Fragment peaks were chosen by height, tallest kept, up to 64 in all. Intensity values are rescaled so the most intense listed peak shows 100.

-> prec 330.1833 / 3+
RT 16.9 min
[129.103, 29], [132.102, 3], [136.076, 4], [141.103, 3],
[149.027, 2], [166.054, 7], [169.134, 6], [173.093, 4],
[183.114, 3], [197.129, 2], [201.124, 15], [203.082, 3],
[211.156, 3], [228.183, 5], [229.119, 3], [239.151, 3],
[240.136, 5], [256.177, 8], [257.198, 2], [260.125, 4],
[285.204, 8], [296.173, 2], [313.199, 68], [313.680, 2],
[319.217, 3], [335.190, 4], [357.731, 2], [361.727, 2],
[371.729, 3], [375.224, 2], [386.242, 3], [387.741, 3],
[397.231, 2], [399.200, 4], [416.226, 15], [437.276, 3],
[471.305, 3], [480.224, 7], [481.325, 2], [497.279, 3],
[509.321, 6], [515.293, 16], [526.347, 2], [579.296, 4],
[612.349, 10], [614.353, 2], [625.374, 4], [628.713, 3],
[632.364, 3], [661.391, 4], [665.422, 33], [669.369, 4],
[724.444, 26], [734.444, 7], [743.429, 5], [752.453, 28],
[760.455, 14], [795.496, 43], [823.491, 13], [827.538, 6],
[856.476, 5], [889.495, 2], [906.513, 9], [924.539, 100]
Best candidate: RVGPVRSAM(ox) (confident)
Cleavages seen: 7 of 8
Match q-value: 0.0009
Stretches of unproven order: R1-V2
Explained peaks:
166.054,y1
173.093,y2-CH4SO
228.183,a2
239.151,b2-NH3
256.177,b2
260.125,y3-CH4SO
285.204,a3
296.173,b3-NH3
313.199,b3
416.226,y4-CH4SO
480.224,y4
481.325,a5
509.321,b5
515.293,y5-CH4SO
579.296,y5
612.349,y6-CH4SO
665.422,b6
669.369,y7-CH4SO
734.444,b7-H2O
752.453,b7
795.496,a8
823.491,b8

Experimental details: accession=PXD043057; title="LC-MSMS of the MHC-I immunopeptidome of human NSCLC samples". The material is from Homo sapiens. Sample conditions: material: lung tumor tissue; clinical group: non-small cell lung carcinoma; extract: MHC class I immunoprecipitation (W6/32), eluted peptides. Protease: none. Measurements were performed with orbitrap as the instrument.